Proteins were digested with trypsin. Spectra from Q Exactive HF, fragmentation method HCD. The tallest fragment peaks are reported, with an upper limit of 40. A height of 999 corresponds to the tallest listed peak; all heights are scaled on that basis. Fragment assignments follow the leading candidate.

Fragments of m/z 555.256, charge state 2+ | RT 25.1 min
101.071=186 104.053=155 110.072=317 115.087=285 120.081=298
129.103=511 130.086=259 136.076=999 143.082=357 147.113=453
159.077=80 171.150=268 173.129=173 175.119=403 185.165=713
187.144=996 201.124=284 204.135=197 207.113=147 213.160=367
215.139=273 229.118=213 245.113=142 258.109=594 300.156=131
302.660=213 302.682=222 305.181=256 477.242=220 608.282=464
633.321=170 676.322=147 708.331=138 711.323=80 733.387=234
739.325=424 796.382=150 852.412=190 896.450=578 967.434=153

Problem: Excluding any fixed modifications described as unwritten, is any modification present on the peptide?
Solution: No, none.

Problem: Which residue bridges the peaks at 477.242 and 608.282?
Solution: The gap equals 131.040 and corresponds to methionine (M), which has a residue mass of 131.040.

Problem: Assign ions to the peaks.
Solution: y1 175.12, y5 477.24, y6 608.28, y7 739.33, y8 852.41, y9 967.43, b2 143.08, b3 258.11, a2 115.09, internal ADL 300.16, immonium M 104.05

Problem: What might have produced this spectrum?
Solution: AADLMMSSGAR
Probability: 90%